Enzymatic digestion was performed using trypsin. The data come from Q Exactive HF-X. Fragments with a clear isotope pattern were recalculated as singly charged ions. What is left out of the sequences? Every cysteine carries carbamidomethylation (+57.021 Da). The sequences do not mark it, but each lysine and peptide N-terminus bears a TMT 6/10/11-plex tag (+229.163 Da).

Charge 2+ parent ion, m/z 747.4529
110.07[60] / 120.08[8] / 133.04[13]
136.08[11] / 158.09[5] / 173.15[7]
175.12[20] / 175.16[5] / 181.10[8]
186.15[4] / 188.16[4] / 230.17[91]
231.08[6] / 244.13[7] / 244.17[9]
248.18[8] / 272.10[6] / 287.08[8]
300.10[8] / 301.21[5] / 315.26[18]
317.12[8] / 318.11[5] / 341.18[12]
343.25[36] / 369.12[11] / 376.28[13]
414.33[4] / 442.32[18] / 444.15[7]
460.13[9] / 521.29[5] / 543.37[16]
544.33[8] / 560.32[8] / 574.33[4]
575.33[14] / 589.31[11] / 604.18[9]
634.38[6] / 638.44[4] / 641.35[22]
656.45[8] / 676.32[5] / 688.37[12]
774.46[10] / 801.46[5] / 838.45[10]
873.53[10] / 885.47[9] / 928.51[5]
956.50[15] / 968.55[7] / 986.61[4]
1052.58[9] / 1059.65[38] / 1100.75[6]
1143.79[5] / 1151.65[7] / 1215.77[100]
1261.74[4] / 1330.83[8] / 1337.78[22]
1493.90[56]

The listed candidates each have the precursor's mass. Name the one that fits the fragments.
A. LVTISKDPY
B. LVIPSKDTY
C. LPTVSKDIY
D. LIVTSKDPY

Answer: A, LVTISKDPY. b and y ions matched: 9 for A, 4 for B, 2 for C and 6 for D.

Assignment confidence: 98%
Annotation: 1215.77 = b7, 230.17 = whole tag, 1493.90 = parent, 343.25 = b1, 315.26 = a1, 442.32 = b2, 543.37 = b3, 136.08 = imm(Y), 838.45 = y5, 1052.58 = y7, 656.45 = b4, 560.32 = internal-SKD, 1151.65 = y8, 1100.75 = b6, 414.33 = a2, 638.44 = b4-H2O